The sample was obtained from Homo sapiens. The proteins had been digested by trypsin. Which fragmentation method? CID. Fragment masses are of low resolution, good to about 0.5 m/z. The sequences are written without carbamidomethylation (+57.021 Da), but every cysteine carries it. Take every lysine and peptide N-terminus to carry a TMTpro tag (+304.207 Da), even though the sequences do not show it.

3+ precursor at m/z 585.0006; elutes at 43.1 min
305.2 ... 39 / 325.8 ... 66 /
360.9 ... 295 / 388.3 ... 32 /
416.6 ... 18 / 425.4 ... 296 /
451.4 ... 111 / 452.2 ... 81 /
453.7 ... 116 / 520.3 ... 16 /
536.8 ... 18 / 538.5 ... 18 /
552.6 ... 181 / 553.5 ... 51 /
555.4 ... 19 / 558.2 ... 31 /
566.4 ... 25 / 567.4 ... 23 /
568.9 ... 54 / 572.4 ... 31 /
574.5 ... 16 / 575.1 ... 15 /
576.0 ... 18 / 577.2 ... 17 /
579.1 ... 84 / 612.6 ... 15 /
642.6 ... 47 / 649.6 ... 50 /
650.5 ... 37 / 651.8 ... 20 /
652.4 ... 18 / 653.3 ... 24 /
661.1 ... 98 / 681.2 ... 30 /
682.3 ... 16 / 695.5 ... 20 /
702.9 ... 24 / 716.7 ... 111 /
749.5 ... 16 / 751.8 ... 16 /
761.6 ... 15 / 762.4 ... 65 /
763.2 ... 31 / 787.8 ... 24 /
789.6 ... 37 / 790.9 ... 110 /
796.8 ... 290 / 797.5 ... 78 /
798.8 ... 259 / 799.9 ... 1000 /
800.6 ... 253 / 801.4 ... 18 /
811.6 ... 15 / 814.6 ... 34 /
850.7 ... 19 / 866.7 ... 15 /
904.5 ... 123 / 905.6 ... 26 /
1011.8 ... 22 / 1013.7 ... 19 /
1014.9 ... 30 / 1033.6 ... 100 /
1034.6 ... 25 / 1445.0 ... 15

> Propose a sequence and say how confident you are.
SYSFDEIRK, firm, 99%

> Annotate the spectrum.
360.9: y_3++; 425.4: y_4++; 451.4: y_1; 579.1: parent-H2O+++; 642.6: b_3; 651.8: b_8++; 789.6: b_4; 904.5: b_5; 905.6: b_5 isotope; 1033.6: b_6; 1034.6: b_6 isotope